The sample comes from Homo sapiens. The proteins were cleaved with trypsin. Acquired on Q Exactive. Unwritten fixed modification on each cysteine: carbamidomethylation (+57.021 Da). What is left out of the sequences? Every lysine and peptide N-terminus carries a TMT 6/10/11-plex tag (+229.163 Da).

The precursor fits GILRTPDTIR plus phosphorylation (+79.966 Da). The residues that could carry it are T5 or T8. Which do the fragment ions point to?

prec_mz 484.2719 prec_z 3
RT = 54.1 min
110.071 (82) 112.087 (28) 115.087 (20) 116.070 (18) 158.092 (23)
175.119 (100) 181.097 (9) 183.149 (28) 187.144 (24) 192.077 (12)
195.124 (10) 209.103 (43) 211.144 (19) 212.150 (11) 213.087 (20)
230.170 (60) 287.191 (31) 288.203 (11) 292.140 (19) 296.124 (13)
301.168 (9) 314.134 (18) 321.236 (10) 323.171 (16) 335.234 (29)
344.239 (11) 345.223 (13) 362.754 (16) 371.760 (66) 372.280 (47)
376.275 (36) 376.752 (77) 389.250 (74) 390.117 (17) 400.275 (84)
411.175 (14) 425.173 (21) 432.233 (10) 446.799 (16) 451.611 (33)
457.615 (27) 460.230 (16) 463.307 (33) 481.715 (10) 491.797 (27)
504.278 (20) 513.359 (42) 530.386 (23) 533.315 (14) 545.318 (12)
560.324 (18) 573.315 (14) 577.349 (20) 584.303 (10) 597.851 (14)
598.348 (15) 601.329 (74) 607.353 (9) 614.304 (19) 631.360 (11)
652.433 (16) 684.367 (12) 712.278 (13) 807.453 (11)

It is T5, and not T8, that fits y3 at 389.250, y4 at 504.278 and y5 at 601.329. Modified at T5: GILRT[Phospho]PDTIR.

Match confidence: confident
Peak identities:
175.119: y1
400.275: b2
376.752: b5-H3PO4++
389.250: y3
601.329: y5
230.170: whole tag
372.280: a2
513.359: b3
451.611: precursor-H3PO4+++
287.191: b1
335.234: b4++
112.087: Imm-R-NH3
158.092: y1-NH3
504.278: y4
213.087: int. PD
314.134: int. PDT
652.433: b4-NH3
533.315: b8-H3PO4++
296.124: int. PDT-H2O
684.367: y6-H3PO4
288.203: y2
584.303: y5-NH3
301.168: y5++